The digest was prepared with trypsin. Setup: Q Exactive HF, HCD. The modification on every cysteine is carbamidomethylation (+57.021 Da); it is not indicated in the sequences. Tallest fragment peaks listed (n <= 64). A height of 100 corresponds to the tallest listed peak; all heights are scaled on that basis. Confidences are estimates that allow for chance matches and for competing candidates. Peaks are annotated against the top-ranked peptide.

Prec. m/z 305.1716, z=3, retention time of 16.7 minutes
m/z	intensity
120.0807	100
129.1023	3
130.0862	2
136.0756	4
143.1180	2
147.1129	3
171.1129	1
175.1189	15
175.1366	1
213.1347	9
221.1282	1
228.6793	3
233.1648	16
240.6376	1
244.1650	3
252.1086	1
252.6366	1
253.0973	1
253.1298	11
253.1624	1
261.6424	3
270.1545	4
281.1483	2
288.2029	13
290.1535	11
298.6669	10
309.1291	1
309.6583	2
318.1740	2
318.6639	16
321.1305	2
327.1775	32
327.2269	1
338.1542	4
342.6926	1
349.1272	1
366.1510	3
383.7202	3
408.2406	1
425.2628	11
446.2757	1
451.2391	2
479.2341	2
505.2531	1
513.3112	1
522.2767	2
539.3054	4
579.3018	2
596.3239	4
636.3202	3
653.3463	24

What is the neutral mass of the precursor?
With 1.00728 as the proton mass, (m/z − 1.00728) × 3 = 912.493 Da.

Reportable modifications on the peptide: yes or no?
Nope.

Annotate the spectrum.
y1+: 175.1189
y2+: 288.2029
y3+: 425.2628
y3++: 213.1347
y4+: 539.3054
y4++: 270.1545
y5+: 596.3239
y5++: 298.6669
y6+: 653.3463
y6++: 327.1775
y7++: 383.7202
y4-NH3+: 522.2767
y4-NH3++: 261.6424
y5-NH3+: 579.3018
y5-NH3++: 290.1535
y6-NH3+: 636.3202
y6-NH3++: 318.6639
a2+: 233.1648
internal IG-CO: 143.1180
internal IG: 171.1129
internal NH: 252.1086
internal GNH: 309.1291
internal GGNH: 366.1510
imm. F: 120.0807

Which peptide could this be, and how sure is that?
* FIGGNHIR	99%

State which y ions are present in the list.
y1, y2, y3, y4, y5, y6 and y7.